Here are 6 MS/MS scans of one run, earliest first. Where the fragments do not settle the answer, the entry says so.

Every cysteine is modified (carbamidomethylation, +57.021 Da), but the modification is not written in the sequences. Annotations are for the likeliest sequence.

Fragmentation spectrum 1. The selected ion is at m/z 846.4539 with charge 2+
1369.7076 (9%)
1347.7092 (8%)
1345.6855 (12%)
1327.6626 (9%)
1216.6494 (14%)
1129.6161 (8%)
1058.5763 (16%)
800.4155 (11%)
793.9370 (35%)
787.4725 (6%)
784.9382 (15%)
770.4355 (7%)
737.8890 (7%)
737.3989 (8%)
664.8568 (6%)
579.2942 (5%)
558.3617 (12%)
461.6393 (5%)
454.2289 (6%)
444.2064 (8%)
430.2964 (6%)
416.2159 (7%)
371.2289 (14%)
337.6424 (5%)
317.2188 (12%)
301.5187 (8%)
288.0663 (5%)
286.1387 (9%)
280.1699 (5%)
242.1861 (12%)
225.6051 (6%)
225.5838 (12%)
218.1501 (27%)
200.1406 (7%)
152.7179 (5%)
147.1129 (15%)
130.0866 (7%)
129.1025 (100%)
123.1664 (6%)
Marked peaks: none made
Hits: no peptide assigned

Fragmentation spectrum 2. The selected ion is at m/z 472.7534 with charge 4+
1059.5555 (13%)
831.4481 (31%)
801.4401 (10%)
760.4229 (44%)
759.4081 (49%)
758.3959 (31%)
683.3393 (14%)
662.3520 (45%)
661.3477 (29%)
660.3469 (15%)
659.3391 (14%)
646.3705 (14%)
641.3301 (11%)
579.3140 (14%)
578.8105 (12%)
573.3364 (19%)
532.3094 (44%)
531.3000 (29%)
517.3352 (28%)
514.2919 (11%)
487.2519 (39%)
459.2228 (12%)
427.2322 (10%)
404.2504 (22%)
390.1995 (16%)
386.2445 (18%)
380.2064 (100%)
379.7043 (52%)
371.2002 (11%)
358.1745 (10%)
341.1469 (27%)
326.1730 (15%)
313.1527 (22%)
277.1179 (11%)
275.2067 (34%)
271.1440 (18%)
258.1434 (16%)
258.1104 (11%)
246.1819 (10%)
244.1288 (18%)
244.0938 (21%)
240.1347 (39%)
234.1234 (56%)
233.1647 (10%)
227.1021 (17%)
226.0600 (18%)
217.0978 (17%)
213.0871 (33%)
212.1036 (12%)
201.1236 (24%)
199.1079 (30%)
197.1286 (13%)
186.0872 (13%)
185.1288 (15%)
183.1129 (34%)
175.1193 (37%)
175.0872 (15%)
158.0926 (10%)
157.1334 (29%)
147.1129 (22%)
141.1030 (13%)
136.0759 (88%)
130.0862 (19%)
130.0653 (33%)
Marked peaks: 147.1129 (y1 +K); 275.2067 (y2 +K); 404.2504 (y3 +E); 517.3352 (y4 +I); 646.3705 (y5 +E); 760.4229 (y6 +N); 831.4481 (y7 +A); 1059.5555 (y9 +DL); 578.8105 (y10++ +P); 130.0862 (y1-NH3); 386.2445 (y3-H2O); 358.1745 (b3-NH3); 234.1234 (a2); 579.3140 (y10++ isotope)
Hits:
* NFLKDNPDLANEIEKK, 99%
PTMs: none
Matched intensity: 22%
Backbone bonds with an ion: 9 of 15
Organism: Streptomyces peucetius

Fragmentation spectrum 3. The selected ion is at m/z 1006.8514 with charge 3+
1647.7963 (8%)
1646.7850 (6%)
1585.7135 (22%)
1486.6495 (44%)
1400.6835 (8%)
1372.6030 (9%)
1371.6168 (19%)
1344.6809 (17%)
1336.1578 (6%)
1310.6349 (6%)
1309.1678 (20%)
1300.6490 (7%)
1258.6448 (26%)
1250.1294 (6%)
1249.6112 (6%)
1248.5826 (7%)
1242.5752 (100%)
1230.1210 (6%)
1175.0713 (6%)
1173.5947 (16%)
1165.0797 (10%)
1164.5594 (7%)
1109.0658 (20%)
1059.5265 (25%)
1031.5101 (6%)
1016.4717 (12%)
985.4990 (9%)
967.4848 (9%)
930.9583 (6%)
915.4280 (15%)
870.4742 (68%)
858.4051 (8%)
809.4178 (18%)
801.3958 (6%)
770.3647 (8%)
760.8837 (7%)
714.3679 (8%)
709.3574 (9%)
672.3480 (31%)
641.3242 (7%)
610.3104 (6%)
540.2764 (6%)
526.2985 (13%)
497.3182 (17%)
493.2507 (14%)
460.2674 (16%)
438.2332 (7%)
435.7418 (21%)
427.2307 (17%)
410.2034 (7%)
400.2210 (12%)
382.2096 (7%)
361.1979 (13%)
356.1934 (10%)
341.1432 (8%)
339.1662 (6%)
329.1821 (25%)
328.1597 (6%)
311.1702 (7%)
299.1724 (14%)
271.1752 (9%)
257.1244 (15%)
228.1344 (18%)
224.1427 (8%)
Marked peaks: none made
Hits: unassigned

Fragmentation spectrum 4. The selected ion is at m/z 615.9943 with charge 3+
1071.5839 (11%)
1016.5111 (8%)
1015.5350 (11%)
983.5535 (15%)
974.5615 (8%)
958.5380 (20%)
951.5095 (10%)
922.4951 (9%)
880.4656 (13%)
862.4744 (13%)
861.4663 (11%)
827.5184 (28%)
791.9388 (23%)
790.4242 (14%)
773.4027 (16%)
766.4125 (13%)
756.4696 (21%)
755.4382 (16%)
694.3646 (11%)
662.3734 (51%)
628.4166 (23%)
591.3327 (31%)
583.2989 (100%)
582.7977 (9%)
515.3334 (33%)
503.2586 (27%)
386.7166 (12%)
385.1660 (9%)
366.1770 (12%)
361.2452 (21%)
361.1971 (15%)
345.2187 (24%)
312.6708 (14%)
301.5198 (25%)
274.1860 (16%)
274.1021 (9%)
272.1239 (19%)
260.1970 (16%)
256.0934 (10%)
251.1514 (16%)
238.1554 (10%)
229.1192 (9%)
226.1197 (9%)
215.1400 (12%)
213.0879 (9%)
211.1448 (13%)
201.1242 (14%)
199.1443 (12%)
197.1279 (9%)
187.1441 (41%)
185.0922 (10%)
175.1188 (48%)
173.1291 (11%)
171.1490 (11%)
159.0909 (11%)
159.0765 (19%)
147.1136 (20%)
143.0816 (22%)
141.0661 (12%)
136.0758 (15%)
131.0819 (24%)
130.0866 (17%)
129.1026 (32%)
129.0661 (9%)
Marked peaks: none made
Hits: unassigned

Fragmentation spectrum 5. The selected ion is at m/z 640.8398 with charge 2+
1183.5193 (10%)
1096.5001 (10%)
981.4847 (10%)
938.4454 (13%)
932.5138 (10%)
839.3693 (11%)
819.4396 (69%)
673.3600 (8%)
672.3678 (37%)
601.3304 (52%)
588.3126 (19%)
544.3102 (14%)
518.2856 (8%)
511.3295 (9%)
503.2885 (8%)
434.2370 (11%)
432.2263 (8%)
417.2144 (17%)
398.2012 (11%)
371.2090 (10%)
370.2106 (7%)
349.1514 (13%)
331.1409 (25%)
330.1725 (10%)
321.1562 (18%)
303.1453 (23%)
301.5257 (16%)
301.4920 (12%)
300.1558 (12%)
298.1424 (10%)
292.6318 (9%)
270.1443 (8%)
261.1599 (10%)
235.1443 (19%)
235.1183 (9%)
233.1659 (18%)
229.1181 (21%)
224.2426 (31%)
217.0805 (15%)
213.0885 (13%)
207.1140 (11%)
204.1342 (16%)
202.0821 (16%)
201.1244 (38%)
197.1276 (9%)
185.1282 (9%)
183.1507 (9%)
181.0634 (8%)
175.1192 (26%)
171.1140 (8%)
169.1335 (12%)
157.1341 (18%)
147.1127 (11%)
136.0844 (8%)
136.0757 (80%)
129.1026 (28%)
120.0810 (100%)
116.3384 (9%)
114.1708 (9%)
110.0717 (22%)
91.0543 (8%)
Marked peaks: none made
Hits: none found

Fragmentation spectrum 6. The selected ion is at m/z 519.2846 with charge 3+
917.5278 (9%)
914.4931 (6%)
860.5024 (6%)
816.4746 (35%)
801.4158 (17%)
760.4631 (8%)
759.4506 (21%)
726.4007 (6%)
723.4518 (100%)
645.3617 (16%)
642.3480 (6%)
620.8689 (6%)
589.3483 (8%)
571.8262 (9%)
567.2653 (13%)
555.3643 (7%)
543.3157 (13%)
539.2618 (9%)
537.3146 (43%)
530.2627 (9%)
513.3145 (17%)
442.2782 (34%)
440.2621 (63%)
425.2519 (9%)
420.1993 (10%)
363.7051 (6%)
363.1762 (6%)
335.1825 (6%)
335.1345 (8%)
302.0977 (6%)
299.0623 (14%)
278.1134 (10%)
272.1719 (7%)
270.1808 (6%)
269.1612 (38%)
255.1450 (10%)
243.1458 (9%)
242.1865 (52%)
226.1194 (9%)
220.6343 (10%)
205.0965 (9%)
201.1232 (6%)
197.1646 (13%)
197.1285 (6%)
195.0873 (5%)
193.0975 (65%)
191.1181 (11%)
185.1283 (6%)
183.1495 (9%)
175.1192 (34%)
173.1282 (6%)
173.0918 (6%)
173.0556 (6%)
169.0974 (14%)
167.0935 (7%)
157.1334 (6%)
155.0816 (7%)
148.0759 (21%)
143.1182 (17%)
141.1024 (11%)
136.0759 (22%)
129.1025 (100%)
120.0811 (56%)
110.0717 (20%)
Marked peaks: none made
Hits: unknown

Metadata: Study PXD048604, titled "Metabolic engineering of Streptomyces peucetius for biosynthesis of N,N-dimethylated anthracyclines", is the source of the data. Sample from Streptomyces peucetius subsp. caesius. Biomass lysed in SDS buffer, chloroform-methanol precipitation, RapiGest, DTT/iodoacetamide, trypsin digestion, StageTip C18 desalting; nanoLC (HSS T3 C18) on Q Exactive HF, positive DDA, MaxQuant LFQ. The protease here was trypsin. Instrument: Q Exactive HF, HCD.